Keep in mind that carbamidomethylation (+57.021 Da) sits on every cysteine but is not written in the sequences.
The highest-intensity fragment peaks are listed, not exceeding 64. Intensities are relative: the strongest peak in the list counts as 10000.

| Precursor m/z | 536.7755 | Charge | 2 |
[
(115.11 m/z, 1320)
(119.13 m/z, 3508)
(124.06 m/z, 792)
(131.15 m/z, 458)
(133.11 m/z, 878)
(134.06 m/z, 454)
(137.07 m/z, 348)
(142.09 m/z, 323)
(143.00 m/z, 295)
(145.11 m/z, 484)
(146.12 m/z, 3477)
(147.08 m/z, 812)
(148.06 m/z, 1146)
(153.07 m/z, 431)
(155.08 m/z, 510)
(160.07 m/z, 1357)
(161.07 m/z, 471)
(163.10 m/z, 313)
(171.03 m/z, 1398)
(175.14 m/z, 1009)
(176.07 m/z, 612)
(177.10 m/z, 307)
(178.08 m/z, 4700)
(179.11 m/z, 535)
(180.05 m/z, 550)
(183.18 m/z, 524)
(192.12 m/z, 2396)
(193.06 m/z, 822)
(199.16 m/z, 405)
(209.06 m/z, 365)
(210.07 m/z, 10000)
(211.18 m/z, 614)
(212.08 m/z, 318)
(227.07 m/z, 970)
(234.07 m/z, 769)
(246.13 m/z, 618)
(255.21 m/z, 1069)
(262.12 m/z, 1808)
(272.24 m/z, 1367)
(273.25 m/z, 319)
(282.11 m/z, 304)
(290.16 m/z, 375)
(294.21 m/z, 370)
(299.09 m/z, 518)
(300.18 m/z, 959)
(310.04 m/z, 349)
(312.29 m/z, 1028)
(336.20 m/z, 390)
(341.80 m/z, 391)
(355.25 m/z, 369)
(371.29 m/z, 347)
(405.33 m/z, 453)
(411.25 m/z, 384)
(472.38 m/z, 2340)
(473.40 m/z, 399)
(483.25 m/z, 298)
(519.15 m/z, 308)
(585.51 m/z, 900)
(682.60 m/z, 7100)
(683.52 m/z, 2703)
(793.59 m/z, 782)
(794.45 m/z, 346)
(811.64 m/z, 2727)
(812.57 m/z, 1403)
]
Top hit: TCEPITVPR [0.99]
Modifications: only the fixed ones
Molecular formula: C45H77N13O15S
Precursor mass error: -1.7 ppm
Cleavage: one end was not made by the enzyme
Fragment assignments: [(175.14, "y1"), (234.07, "a2"), (255.21, "y2-NH3"), (262.12, "b2"), (272.24, "y2"), (371.29, "y3"), (472.38, "y4"), (473.40, "y4 isotope"), (585.51, "y5"), (682.60, "y6"), (683.52, "y6 isotope"), (793.59, "y7-H2O"), (811.64, "y7"), (812.57, "y7 isotope")]

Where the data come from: The sample was digested using trypsin. The fragments were produced by HCD. Expect fragment mass errors of up to 0.5 m/z.